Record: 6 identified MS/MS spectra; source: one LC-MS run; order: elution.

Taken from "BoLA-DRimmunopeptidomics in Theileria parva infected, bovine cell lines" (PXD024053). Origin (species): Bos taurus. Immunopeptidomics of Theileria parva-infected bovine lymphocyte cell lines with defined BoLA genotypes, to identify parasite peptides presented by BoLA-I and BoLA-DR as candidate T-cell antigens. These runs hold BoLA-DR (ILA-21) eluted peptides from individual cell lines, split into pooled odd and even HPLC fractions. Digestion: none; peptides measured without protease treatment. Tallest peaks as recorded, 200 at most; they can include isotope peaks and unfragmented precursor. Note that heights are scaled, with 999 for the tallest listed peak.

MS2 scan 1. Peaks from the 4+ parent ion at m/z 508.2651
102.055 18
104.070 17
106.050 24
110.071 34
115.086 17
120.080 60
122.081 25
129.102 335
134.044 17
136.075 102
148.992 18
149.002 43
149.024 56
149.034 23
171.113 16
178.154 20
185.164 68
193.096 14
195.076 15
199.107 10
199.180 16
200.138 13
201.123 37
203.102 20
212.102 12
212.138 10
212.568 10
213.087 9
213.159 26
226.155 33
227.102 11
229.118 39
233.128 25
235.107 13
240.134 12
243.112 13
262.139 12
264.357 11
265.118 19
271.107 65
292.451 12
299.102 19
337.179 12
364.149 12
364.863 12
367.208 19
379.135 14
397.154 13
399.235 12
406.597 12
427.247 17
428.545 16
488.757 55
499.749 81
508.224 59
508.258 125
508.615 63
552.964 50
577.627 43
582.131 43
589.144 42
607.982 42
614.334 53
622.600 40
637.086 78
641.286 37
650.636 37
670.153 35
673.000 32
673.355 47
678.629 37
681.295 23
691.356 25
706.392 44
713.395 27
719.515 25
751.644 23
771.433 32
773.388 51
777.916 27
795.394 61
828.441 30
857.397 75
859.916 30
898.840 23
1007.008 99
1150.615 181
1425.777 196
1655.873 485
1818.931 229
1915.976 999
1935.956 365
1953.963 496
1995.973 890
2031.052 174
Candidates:
#1 NPYTEFKEFSRKQIKD (prob. 0.99)
Ions assigned: 134.044 y1, 262.139 y2, 1150.615 y9, 1425.777 y11, 713.395 y11^2+, 777.916 y12^2+, 1655.873 y13, 828.441 y13^2+, 1818.931 y14, 1915.976 y15, 212.102 b2, 195.076 b2-NH3, 364.149 internal EFS, 102.055 imm E, 120.080 imm F, 136.075 imm Y

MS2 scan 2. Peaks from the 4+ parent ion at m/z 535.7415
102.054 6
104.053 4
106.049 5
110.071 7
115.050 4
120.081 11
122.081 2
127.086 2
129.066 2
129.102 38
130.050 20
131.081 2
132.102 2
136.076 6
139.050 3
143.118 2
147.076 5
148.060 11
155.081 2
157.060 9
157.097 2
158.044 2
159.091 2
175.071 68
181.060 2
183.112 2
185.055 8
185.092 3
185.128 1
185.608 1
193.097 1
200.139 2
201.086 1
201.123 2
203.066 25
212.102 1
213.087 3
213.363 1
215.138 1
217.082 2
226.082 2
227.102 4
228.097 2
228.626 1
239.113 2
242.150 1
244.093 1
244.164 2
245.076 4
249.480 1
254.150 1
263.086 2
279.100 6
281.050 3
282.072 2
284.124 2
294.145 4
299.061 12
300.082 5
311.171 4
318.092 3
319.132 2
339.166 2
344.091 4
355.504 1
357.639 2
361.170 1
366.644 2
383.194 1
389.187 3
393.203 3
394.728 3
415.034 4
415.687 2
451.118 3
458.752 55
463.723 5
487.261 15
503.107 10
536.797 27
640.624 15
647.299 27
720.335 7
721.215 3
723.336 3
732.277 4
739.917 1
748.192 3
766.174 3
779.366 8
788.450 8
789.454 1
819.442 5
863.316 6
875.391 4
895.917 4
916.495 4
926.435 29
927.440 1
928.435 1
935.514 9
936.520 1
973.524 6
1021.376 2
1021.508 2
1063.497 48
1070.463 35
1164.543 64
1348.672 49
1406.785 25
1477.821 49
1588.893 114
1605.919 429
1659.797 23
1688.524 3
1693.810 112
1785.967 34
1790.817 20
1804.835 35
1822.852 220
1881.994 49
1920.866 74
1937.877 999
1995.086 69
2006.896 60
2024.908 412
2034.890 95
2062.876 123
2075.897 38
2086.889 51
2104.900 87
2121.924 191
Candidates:
#1 DSDEERMITHFERSKME (prob. 0.99)
Ions assigned: 148.060 y1, 279.100 y2, 779.366 y6, 926.435 y7, 463.723 y7^2+, 1063.497 y8, 1164.543 y9, 1693.810 y13, 1822.852 y14, 1937.877 y15, 2024.908 y16, 203.066 b2, 318.092 b3, 732.277 b6, 366.644 b6^2+, 863.316 b7, 130.050 y1-H2O, 389.187 y3-H2O, 1804.835 y14-H2O, 1920.866 y15-NH3, 2006.896 y16-H2O, 185.055 b2-H2O, 300.082 b3-H2O, 357.639 b6-H2O^2+, 175.071 a2, 215.138 internal IT, 217.082 internal DE-CO, 239.113 internal TH, 245.076 internal DE, 102.054 imm E, 104.053 imm M, 110.071 imm H, 120.081 imm F, 927.440 y7 M+1

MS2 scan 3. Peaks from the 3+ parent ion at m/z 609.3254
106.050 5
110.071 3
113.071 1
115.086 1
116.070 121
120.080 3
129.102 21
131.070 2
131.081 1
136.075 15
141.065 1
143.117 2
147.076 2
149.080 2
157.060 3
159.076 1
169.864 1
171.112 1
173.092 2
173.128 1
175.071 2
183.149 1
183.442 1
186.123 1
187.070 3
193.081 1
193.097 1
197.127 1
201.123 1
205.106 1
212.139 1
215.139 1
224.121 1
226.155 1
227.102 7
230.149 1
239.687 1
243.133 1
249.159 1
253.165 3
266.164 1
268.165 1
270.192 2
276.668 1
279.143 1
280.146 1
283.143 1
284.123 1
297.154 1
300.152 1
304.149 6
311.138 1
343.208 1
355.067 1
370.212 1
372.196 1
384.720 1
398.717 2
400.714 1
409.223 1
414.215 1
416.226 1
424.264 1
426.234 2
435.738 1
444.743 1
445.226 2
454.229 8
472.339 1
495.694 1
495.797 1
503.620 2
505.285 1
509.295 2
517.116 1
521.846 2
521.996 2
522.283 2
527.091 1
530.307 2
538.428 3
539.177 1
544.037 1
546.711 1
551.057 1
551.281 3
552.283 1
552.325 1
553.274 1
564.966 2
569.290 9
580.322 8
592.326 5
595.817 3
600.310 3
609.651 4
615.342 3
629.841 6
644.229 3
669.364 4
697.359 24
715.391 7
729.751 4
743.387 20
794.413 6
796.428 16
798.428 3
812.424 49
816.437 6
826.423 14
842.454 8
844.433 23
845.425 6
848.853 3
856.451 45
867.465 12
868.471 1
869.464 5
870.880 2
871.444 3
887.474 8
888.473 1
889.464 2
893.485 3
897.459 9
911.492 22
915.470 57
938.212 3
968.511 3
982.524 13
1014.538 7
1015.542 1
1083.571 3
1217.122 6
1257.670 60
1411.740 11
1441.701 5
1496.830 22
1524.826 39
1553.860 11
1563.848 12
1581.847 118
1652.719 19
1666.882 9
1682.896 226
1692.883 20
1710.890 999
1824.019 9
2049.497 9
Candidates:
#1 LRYFYTAVSRPGLGEP (prob. 0.99)
Ions assigned: 116.070 y1, 569.290 y6, 812.424 y8, 911.492 y9, 982.524 y10, 1083.571 y11, 697.359 y13^2+, 270.192 b2, 580.322 b4, 743.387 b5, 372.196 b5^2+, 844.433 b6, 915.470 b7, 1014.538 b8, 1257.670 b10, 1411.740 b12, 1524.826 b13, 1581.847 b14, 1710.890 b15, 227.102 y2-H2O, 284.123 y3-H2O, 454.229 y5-H2O, 794.413 y8-H2O, 893.485 y9-H2O, 253.165 b2-NH3, 416.226 b3-NH3, 826.423 b6-H2O, 897.459 b7-H2O, 1563.848 b14-H2O, 1692.883 b15-H2O, 552.325 a4, 715.391 a5, 816.437 a6, 887.474 a7, 1496.830 a13, 1553.860 a14, 1682.896 a15, 143.117 internal AV-CO, 159.076 internal GE-CO, 171.112 internal AV, 173.092 internal TA, 187.070 internal GE, 268.165 internal PGL, 283.143 internal YF-CO, 300.152 internal LGE, 311.138 internal YF, 343.208 internal VSR, 424.264 internal RPGL, 120.080 imm F, 136.075 imm Y, 888.473 a7 M+1, 1015.542 b8 M+1

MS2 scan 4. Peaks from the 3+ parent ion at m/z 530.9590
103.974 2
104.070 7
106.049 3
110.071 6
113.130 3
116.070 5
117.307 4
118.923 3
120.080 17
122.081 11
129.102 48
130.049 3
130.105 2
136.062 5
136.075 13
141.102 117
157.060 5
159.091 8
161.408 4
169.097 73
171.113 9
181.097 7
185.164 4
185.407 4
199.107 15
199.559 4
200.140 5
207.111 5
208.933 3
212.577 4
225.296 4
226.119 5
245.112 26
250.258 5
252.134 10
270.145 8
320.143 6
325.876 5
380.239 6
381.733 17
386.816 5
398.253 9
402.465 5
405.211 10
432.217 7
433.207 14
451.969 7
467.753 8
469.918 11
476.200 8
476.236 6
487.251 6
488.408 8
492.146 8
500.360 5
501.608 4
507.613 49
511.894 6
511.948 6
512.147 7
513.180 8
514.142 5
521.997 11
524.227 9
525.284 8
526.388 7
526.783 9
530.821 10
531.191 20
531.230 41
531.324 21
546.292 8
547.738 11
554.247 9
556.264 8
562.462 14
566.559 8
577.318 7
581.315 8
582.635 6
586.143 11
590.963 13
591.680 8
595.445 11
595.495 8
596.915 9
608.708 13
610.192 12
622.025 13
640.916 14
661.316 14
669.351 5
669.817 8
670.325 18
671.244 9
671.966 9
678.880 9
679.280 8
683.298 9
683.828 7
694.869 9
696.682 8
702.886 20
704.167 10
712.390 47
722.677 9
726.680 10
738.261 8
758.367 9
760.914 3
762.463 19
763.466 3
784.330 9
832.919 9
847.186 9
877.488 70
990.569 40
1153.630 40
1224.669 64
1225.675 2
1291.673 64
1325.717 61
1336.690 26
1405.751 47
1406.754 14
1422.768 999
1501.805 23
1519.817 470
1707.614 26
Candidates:
#1 APPTAYIDFARQKL (prob. 0.99)
Ions assigned: 762.463 y6, 381.733 y6^2+, 877.488 y7, 990.569 y8, 1153.630 y9, 577.318 y9^2+, 1224.669 y10, 1325.717 y11, 1422.768 y12, 1519.817 y13, 169.097 b2, 1405.751 y12-NH3, 702.886 y12-H2O^2+, 1501.805 y13-H2O, 141.102 a2, 525.284 p-NH3^3+, 171.113 internal PT-CO, 181.097 internal PT-H2O, 199.107 internal PT, 252.134 internal PTA-H2O, 270.145 internal PTA, 433.207 internal PTAY, 546.292 internal PTAYI, 661.316 internal PTAYID, 120.080 imm F, 136.075 imm Y, 763.466 y6 M+1, 1225.675 y10 M+1, 1406.754 y12-NH3 M+1

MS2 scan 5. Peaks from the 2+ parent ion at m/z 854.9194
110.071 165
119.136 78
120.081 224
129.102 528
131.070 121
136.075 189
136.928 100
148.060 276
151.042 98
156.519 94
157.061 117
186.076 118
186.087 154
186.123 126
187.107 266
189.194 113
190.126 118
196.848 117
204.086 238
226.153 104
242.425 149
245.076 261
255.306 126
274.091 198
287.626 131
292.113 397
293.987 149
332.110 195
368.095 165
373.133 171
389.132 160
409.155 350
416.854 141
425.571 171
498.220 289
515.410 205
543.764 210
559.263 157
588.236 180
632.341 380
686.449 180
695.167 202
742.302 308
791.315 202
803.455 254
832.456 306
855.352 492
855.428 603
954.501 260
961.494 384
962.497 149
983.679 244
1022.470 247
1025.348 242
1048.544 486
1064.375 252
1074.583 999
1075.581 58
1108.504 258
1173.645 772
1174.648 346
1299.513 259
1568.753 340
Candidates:
#1 GEGKLFSIELVDESGE (prob. 0.90)
Ions assigned: 148.060 y1, 292.113 y3, 632.341 b6, 832.456 b8, 961.494 b9, 1074.583 b10, 1173.645 b11, 332.110 internal DES, 389.132 internal DESG, 120.081 imm F, 962.497 b9 M+1, 1075.581 b10 M+1, 1174.648 b11 M+1

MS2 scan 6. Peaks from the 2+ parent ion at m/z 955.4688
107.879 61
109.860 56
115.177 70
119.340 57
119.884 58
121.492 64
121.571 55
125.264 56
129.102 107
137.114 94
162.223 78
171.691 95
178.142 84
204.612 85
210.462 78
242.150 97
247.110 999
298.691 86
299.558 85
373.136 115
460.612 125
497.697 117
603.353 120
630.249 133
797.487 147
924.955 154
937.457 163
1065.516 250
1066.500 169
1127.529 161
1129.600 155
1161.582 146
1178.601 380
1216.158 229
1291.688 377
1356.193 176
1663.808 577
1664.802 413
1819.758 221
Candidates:
#1 ELSDIIHEQIIQEDPM (prob. 0.90)
Ions assigned: 247.110 y2, 937.457 b8, 1065.516 b9, 1178.601 b10, 1291.688 b11, 1663.808 b14, 1161.582 b10-NH3, 242.150 internal QI, 373.136 internal QED, 1664.802 b14 M+1